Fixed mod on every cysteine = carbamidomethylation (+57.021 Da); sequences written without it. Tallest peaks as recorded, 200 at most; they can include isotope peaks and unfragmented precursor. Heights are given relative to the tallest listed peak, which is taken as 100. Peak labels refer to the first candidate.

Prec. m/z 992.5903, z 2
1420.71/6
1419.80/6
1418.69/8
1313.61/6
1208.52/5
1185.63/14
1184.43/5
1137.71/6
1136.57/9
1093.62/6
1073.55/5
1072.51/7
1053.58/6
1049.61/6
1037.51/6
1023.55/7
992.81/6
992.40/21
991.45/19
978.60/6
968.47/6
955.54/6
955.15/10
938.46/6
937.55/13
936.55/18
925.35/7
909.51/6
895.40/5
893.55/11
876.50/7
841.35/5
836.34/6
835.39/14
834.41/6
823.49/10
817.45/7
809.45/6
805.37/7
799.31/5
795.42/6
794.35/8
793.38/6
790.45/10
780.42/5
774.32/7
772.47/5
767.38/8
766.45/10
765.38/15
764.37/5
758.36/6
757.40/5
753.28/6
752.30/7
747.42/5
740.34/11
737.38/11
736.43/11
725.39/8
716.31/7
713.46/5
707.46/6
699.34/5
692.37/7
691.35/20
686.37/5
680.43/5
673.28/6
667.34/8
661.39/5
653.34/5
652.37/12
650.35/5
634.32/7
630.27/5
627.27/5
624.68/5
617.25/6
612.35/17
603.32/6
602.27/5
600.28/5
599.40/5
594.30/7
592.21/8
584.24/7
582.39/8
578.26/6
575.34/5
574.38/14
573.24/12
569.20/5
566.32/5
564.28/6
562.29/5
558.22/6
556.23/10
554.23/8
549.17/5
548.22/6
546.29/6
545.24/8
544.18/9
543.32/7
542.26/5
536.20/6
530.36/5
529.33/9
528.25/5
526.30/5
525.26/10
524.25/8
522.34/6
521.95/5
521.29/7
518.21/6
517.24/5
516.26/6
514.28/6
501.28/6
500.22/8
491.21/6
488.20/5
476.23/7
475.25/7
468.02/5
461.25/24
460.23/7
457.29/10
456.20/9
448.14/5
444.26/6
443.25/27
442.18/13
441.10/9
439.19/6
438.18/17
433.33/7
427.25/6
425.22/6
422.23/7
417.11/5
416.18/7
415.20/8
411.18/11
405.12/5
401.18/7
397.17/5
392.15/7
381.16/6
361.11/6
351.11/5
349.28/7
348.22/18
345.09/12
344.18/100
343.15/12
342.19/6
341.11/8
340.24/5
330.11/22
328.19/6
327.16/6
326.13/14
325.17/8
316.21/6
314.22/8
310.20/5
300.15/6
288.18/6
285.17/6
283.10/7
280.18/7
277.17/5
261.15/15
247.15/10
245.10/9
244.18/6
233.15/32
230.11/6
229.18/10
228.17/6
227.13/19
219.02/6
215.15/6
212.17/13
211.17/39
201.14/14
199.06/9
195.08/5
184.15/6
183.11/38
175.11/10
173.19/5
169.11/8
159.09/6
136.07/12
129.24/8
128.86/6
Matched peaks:
344.18 → y3
233.15 → a2
443.25 → b4-H2O
461.25 → b4
330.11 → b3-H2O
348.22 → b3
261.15 → b2
326.13 → y3-H2O
574.38 → b5
1185.63 → b11
457.29 → y4
247.15 → y2
876.50 → b8
444.26 → b4-H2O isotope
955.54 → b9-H2O
575.34 → b5 isotope
661.39 → b6
Suggested sequence: FISLISSKPVIQTLLPLD 99%
Modifications: none
Elemental formula: C94H158N20O26
Explained intensity: 19%
Cleavages seen: 10 of 17
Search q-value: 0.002
Source protein: ATP synthase gamma chain (atpG, Q112Z7)
Order taken from the database: F1-I2, S7-K8, P9-I11, Q12-L14, L17-D18

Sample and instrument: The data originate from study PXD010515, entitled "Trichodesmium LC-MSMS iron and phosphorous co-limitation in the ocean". Source species: Trichodesmium erythraeum IMS101. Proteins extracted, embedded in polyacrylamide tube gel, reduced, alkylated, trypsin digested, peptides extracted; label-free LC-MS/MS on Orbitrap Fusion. Protease: trypsin. The spectra were recorded on Orbitrap Fusion. Fragments were measured at unit resolution, so match them within 0.5 m/z.